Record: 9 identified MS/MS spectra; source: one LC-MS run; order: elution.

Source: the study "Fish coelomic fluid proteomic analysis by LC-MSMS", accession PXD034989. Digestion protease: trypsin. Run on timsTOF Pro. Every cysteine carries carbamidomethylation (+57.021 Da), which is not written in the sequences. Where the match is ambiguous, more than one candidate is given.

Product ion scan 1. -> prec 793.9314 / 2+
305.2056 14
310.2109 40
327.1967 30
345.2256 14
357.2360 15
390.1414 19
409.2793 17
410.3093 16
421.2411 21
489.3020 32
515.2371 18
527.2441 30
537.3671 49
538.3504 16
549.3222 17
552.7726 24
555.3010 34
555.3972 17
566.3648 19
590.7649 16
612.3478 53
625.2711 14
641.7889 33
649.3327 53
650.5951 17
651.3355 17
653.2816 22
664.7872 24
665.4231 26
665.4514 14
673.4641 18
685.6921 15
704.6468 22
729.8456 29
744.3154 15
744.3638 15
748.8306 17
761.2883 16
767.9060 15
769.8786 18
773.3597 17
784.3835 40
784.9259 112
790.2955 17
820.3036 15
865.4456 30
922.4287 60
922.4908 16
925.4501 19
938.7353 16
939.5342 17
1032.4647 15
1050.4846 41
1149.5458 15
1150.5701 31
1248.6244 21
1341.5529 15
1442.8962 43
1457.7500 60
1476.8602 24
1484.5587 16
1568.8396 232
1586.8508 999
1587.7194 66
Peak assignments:
y_4 489.3020
b_5 537.3671
y_5 649.3327
p-H2O++ 784.9259
y_8 922.4287
y_9-H2O 1032.4647
y_9 1050.4846
y_10 1149.5458
y_11 1248.6244
p 1586.8508
Interpretation: KPLVVQGTDCTQIK
Estimated probability: 90%
Competing matches: none
Modified residues: only the fixed ones; Bond coverage: 6 of 13; Protein match: Angiopoietin-related protein 5-like (LOC115199059, A0A674DNM8)

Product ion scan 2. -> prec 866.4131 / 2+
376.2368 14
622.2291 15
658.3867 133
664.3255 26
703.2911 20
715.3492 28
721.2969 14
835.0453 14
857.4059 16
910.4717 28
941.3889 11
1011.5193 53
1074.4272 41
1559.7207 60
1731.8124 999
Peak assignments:
b_6 622.2291
y_6 658.3867
y_12++ 664.3255
b_7-H2O 703.2911
b_7 721.2969
p-H2O++ 857.4059
y_8 910.4717
b_9-H2O 941.3889
y_9 1011.5193
b_10 1074.4272
y_14 1559.7207
p 1731.8124
Interpretation: ATMTCGVTHDPSVTVR
Estimated probability: 90%
Competing matches: none
Modified residues: only the fixed ones; Bond coverage: 6 of 15

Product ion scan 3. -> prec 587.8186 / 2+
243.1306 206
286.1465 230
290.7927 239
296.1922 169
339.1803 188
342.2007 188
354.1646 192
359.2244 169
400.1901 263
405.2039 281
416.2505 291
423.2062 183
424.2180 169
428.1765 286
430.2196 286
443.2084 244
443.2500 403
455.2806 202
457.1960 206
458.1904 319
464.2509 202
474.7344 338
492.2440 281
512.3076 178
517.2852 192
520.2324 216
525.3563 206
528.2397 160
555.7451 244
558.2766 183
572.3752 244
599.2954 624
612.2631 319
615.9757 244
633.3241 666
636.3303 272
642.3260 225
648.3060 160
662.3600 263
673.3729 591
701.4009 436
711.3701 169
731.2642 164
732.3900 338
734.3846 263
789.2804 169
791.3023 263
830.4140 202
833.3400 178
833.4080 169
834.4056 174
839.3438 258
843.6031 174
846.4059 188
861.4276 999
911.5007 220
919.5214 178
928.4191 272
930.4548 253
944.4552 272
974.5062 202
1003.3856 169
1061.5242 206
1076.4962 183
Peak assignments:
y_2-H2O 286.1465
b_3-H2O 296.1922
int LEV 342.2007
y_3 405.2039
b_4 443.2500
y_4 520.2324
y_5 633.3241
y_6 732.3900
y_7 861.4276
y_8 974.5062
Interpretation: VTLEVIDTER
Estimated probability: 99%
Competing matches: none
Modified residues: none; Bond coverage: 6 of 9

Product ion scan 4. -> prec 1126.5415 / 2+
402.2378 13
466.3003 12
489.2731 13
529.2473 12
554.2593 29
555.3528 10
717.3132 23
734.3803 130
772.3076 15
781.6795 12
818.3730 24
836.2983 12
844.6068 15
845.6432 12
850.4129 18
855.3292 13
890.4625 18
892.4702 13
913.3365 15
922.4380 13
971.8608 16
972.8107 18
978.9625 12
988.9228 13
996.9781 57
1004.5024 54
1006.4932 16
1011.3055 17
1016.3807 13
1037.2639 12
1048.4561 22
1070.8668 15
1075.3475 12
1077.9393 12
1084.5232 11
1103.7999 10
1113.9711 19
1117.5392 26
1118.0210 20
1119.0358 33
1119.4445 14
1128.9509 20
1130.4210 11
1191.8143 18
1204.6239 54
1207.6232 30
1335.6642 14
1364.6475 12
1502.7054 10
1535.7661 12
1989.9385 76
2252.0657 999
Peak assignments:
y_3 402.2378
y_4 489.2731
b_4 554.2593
b_5 717.3132
y_7 734.3803
b_6 818.3730
y_9 890.4625
y_10 1004.5024
b_8 1048.4561
p-H2O++ 1117.5392
p-NH3++ 1118.0210
y_12 1204.6239
y_15 1535.7661
y_18 1989.9385
p 2252.0657
Interpretation: YVYQYTTESINGVSGTSNLR
Estimated probability: 90%
Competing matches: none
Modified residues: none; Bond coverage: 10 of 19; Protein match: Apolipoprotein B (APOB, A0A673Z788)

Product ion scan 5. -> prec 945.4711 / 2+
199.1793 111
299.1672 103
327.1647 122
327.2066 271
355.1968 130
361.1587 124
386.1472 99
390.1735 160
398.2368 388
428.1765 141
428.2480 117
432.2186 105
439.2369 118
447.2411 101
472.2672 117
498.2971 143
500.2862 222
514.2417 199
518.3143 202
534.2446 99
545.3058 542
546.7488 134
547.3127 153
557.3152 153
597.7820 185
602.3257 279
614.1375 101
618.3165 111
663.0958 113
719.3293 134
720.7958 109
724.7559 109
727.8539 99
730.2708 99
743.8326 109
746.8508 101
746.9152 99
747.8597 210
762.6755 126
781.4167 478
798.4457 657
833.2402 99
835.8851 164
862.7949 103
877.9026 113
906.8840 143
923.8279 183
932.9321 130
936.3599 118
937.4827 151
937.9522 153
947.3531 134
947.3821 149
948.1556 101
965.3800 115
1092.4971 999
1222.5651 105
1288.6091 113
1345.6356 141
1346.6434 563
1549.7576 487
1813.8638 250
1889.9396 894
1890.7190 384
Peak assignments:
int LNA 299.1672
int NAFG 390.1735
b_4 398.2368
b_5 545.3058
y_10++ 546.7488
b_6 602.3257
y_7 719.3293
y_14++ 746.8508
b_8-NH3 781.4167
b_8 798.4457
y_10 1092.4971
y_12 1288.6091
y_13 1345.6356
p 1889.9396
Interpretation: VLNAFGPVPEFSGEAAER
Estimated probability: 90%
Competing matches: none
Modified residues: none; Bond coverage: 5 of 17

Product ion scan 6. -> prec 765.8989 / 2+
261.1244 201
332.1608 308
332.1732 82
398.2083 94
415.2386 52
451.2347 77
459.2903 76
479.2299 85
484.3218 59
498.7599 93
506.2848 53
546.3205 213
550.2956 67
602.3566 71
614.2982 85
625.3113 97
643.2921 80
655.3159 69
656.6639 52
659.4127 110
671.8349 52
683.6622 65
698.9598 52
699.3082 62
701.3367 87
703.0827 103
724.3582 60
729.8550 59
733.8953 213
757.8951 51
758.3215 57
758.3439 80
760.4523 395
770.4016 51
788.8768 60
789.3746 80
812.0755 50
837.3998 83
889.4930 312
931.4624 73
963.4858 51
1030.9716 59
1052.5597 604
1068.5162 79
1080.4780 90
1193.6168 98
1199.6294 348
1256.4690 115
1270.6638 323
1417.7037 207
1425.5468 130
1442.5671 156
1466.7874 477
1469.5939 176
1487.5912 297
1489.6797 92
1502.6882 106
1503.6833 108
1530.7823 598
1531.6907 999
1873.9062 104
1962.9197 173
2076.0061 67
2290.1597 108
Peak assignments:
b_2 261.1244
b_3 332.1608
a_4 451.2347
y_4 459.2903
b_4 479.2299
y_5 546.3205
y_6 659.4127
p-CH4SO++ 733.8953
y_7 760.4523
y_8 889.4930
y_9 1052.5597
y_10 1199.6294
y_11 1270.6638
y_12 1417.7037
p 1530.7823
Interpretation: LM(+15.99)AFYETISQAIK
Estimated probability: 99%
Competing matches: none
Modified residues: oxidation on M2; Bond coverage: 9 of 12

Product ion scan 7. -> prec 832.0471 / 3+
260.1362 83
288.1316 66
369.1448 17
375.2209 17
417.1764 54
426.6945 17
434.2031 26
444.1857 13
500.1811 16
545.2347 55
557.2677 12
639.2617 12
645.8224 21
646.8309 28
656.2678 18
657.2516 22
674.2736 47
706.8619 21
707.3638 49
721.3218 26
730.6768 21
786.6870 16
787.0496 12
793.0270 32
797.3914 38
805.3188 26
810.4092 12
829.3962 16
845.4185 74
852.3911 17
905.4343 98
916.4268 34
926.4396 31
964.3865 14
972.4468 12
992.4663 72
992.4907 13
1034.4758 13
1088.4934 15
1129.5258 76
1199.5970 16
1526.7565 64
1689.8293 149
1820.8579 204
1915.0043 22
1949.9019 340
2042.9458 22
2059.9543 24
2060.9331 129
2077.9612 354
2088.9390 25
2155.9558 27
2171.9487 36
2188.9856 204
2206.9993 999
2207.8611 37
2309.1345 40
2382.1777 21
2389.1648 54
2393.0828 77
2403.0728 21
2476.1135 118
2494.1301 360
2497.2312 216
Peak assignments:
a_2 260.1362
b_2 288.1316
y_3 375.2209
b_3 417.1764
int WEQ 444.1857
b_4 545.2347
b_5-H2O 656.2678
b_5-NH3 657.2516
b_5 674.2736
y_13++ 706.8619
b_6 805.3188
y_15++ 845.4185
y_8 905.4343
y_9 992.4663
y_10 1129.5258
y_14 1526.7565
y_15 1689.8293
y_16 1820.8579
y_17 1949.9019
y_18-H2O 2059.9543
y_18-NH3 2060.9331
y_18 2077.9612
y_19-H2O 2188.9856
y_19 2206.9993
y_20 2393.0828
p 2494.1301
Interpretation: TWEQEMYNGLIHSPGNDFIDK
Estimated probability: 99%
Competing matches: none
Modified residues: none; Bond coverage: 12 of 20; Protein match: ferroxidase (CP, A0A674AWQ0)

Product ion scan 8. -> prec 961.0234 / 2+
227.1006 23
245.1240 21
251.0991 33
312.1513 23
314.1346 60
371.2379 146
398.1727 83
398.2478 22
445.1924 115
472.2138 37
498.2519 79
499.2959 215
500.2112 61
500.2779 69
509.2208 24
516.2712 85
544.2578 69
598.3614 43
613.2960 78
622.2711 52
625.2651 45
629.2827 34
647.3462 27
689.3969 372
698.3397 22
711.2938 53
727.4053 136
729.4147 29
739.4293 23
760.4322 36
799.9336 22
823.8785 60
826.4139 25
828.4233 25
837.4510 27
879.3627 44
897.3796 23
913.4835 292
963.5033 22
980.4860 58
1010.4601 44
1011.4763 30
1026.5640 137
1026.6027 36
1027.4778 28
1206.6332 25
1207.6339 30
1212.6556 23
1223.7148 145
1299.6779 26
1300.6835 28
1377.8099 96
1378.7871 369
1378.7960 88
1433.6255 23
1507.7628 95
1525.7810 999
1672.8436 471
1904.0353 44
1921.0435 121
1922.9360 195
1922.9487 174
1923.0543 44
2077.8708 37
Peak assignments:
b_3-H2O 312.1513
b_4 445.1924
y_4 500.2779
b_5 544.2578
y_5 647.3462
y_13++ 689.3969
b_7 698.3397
y_6 760.4322
y_11 1223.7148
y_13 1377.8099
p 1921.0435
Interpretation: TLDDVPGPPVGILFPEVR
Estimated probability: 85%
Competing matches: none
Modified residues: none; Bond coverage: 6 of 17
Likely also present: SYFPESWLWEVQPVR (2+), giving y_3 371.2379, b_3 398.1727, y_4 499.2959, b_6 711.2938, y_6 727.4053, b_7 897.3796, y_7 913.4835, b_8 1010.4601, y_9 1212.6556, y_10 1299.6779, y_12 1525.7810, y_13 1672.8436

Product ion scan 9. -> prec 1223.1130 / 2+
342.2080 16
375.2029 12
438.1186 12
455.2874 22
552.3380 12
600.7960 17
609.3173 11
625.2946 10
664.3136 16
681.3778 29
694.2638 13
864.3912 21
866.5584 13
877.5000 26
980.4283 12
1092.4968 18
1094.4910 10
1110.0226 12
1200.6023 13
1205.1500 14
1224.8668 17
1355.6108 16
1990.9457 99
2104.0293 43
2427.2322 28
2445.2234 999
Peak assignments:
b_4 455.2874
b_5 552.3380
y_6 664.3136
b_6 681.3778
y_8 864.3912
b_8 877.5000
y_10 1092.4968
y_20++ 1110.0226
y_18 1990.9457
y_19 2104.0293
p 2445.2234
Interpretation: LLDLPEPVTLDFLDAEVEDSSK
Estimated probability: 90%
Competing matches: none
Modified residues: none; Bond coverage: 9 of 21